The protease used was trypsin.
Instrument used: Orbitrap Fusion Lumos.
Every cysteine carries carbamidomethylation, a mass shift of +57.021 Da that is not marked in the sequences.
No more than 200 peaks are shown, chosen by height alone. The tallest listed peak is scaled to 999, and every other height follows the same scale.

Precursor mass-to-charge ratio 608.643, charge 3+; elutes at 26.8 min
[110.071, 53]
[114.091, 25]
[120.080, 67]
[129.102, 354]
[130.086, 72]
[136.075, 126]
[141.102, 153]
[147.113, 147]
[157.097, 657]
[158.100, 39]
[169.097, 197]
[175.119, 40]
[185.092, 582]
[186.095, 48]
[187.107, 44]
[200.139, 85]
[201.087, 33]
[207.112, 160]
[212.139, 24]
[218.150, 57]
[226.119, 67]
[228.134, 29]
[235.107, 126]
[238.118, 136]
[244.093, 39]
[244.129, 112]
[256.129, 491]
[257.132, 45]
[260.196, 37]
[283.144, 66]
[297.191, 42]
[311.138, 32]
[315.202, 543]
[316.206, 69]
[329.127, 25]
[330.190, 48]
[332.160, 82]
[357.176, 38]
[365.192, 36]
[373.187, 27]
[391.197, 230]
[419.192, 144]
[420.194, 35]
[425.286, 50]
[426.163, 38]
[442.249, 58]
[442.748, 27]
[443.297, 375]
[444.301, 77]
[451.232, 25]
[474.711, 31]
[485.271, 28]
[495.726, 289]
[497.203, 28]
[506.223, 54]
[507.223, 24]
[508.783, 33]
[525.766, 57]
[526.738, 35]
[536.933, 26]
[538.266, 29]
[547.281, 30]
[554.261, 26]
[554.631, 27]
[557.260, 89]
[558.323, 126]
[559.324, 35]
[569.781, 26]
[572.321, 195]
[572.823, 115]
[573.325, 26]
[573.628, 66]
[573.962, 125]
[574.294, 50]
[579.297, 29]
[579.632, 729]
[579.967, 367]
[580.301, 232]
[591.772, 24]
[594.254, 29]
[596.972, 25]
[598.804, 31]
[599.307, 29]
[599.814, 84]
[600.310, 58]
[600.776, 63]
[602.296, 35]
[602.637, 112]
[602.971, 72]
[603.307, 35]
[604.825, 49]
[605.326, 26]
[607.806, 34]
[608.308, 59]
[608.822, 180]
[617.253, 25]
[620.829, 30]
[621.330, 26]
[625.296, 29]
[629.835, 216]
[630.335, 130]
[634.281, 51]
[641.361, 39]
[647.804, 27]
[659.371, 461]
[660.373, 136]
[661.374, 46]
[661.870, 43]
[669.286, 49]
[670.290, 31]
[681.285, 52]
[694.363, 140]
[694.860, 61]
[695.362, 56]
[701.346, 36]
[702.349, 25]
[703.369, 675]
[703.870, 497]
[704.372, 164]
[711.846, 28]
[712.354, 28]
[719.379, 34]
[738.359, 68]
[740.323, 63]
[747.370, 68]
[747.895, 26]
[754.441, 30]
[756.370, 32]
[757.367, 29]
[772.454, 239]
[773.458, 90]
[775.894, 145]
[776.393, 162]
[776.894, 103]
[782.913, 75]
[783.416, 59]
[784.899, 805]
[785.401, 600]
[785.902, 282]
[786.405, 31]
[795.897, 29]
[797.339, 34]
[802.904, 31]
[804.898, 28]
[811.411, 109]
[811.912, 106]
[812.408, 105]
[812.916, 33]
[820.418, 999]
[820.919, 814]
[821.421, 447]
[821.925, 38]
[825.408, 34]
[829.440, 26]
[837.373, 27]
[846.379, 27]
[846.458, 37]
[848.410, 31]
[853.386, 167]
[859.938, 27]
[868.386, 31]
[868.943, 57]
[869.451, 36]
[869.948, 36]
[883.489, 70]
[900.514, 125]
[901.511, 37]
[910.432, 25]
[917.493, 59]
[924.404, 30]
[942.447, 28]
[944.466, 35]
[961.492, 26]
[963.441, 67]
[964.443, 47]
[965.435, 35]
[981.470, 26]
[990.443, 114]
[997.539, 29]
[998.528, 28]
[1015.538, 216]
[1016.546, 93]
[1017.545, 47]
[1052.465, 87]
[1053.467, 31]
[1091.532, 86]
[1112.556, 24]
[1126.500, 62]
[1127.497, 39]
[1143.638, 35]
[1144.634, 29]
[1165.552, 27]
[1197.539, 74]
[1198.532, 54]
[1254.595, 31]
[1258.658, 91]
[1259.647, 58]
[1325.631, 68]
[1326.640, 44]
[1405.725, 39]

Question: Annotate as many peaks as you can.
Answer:
y1	147.113
y2	218.150
y3	315.202
y4	443.297
y5	558.323
y6	659.371
y6^2	330.190
y7	772.454
y8	900.514
y9	1015.538
y10	1143.638
y10^2	572.321
y11	1258.658
y11^2	629.835
y12	1405.725
y12^2	703.369
y13^2	784.899
y14^2	820.418
y14^3	547.281
y15^2	868.943
y15^3	579.632
b2	185.092
b3	256.129
b4	419.192
b6	681.285
b8	924.404
b9	1052.465
b9^2	526.738
b10	1165.552
y1-H2O	129.102
y1-NH3	130.086
y2-H2O	200.139
y3-H2O	297.191
y4-H2O	425.286
y6-H2O	641.361
y7-H2O	754.441
y8-NH3	883.489
y8-NH3^2	442.249
y9-H2O	997.539
y11-H2O^2	620.829
y12-H2O^2	694.363
y13-H2O^2	775.894
y13-NH3^2	776.393
y14-H2O^2	811.411
y15-H2O^2	859.938
b3-H2O	238.118
b11-NH3^2	625.296
a2	157.097
a3	228.134
a4	391.197
parent-H2O^3	602.637
internal-PA-CO	141.102
internal-PA	169.097
internal-AY-CO	207.112
internal-AY	235.107
internal-DQ	244.093
internal-DK	244.129
internal-YF-CO	283.144
internal-YF	311.138
internal-PAY	332.160
internal-DQL	357.176
internal-YFD	426.163
internal-KDQL	485.271
internal-AYFD	497.203
internal-FDKD	506.223
internal-YFDK	554.261
internal-PAYFD	594.254
immonium F	120.080
immonium Y	136.075
a2 isotope	158.100
b2 isotope	186.095
b3 isotope	257.132
y3 isotope	316.206
b4 isotope	420.194
y8-NH3^2 isotope	442.748
y4 isotope	444.301
internal-FDKD isotope	507.223
y5 isotope	559.324
y10^2 isotope	572.823
y10^2 2nd isotope	573.325
y15^3 isotope	579.967
y15^3 2nd isotope	580.301
parent-H2O^3 isotope	602.971
parent-H2O^3 2nd isotope	603.307
y11-H2O^2 isotope	621.330
y11^2 isotope	630.335
y6 isotope	660.373
y6 2nd isotope	661.374
y12-H2O^2 isotope	694.860
y12-H2O^2 2nd isotope	695.362
y12^2 isotope	703.870
y12^2 2nd isotope	704.372
y7 isotope	773.458
y13-NH3^2 isotope	776.894
y13^2 isotope	785.401
y13^2 2nd isotope	785.902
y13^2 3rd isotope	786.405
y14-H2O^2 isotope	811.912
y14-H2O^2 2nd isotope	812.408
y14-H2O^2 3rd isotope	812.916
y14^2 isotope	820.919
y14^2 2nd isotope	821.421
y14^2 3rd isotope	821.925
y15^2 isotope	869.451
y15^2 2nd isotope	869.948
y8 isotope	901.511
y9 isotope	1016.546
y9 2nd isotope	1017.545
b9 isotope	1053.467
y10 isotope	1144.634

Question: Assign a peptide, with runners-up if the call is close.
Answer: SPAYFDKDQLTDKPAK [99%]